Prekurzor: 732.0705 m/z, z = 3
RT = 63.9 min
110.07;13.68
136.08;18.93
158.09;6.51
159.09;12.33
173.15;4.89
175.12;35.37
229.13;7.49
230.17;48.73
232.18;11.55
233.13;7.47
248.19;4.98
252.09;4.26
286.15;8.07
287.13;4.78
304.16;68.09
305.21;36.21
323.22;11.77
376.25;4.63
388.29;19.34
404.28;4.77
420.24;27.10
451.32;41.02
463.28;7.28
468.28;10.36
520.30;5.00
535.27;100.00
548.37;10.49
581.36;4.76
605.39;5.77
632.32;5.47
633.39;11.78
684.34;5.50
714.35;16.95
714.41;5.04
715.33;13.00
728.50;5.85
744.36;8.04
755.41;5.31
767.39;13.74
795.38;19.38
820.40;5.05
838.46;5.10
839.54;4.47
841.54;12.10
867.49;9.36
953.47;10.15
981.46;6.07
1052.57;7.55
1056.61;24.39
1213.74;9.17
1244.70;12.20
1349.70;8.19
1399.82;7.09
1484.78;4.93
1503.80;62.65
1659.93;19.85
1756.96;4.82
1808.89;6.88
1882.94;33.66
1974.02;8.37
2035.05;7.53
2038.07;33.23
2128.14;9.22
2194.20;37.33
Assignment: (tmtpro)-DDPYWSENK(tmtpro)K(tmtpro) (very strong)
Precursor mass error: +0.4 ppm
Matched intensity: 36%
Protein match: SAFB-like transcription modulator (Sltm, Q8CH25)
Organism: Mus musculus
Neutral mass: 2193.190 Da
Stretches of unproven order: S6-K9
Peak labels:
136.08  imm Y
159.09  imm W
305.21  tag ion
420.24  b1
451.32  y1
535.27  b2
632.32  b3
767.39  a4
795.38  b4
953.47  a5
981.46  b5
1213.74  y5
1399.82  y6
1659.93  y8
2194.20  precursor

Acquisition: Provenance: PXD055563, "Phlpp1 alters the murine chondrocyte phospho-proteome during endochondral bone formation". The specimen is from Mus musculus. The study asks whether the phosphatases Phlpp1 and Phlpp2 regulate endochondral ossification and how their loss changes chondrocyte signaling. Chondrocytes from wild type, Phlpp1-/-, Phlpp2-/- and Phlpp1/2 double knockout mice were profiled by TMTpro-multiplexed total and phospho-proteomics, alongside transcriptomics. Sample details: material: chondrocytes; extract: total protein (unenriched); fraction: 02. The sample was digested using trypsin. Run on Orbitrap Fusion Lumos.